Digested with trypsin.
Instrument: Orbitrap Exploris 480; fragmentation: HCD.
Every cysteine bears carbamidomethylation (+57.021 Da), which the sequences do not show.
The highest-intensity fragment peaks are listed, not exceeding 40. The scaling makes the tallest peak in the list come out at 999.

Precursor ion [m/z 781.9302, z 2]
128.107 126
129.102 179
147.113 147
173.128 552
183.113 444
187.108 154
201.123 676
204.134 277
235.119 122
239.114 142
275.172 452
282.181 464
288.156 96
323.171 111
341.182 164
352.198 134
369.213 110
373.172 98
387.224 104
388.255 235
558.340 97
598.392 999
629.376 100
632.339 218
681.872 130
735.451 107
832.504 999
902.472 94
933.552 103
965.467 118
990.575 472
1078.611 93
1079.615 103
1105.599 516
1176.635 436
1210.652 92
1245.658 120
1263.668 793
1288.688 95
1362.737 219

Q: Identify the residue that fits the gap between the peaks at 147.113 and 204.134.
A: Delta = 57.021; match: glycine (G) (residue mass 57.021).

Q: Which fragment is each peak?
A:
129.102,y1-H2O
147.113,y1
173.128,a2
183.113,b2-H2O
187.108,y2-NH3
201.123,b2
204.134,y2
235.119,PH internal
275.172,y3
282.181,b3-H2O
288.156,TVS internal
369.213,b4-H2O
373.172,VSAD internal
387.224,b4
388.255,y4
558.340,PHPII internal
598.392,y6
629.376,PHPIIA internal
632.339,y13^2
681.872,y14^2
735.451,y7
832.504,y8
933.552,y9
965.467,b10
990.575,y10
1105.599,y11
1176.635,y12
1245.658,y13-H2O
1263.668,y13
1288.688,b13
1362.737,y14

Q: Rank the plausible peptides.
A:
  VTVSADGTPHPIIAGK (prob. 99%)

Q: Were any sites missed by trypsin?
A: Zero missed sites.

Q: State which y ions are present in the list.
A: y1, y2, y3, y4, y6, y7, y8, y9, y10, y11, y12, y13 and y14.